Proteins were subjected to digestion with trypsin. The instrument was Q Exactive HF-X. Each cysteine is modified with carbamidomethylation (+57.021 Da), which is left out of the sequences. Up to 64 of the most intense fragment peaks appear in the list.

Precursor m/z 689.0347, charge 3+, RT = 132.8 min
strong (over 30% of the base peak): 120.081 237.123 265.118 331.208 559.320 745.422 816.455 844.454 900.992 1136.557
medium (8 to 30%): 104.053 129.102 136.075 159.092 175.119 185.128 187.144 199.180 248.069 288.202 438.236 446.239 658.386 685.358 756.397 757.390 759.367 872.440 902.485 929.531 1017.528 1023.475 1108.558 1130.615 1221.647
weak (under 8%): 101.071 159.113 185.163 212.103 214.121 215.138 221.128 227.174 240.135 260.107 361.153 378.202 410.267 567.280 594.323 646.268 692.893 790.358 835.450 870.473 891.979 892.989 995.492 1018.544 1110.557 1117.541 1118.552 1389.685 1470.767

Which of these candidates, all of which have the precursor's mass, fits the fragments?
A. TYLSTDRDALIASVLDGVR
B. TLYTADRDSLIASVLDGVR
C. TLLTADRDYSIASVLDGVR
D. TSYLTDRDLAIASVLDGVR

The answer is A.

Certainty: 0.99
Annotation:
175.12 y1 +R
331.21 y3 +GV
446.24 y4 +D
559.32 y5 +L
658.39 y6 +V
745.42 y7 +S
816.46 y8 +A
929.53 y9 +I
692.89 y13^2+
844.45 y16^2+ +STD
900.99 y17^2+ +L
265.12 b2 +TY
378.20 b3 +L
1023.48 b9
1136.56 b10 +L
835.45 y16-H2O^2+
891.98 y17-H2O^2+
1118.55 b10-H2O
1389.69 b13-H2O
237.12 a2
1108.56 a10
185.13 int. AL
199.18 int. LI-CO
227.17 int. LI
136.08 Imm-Y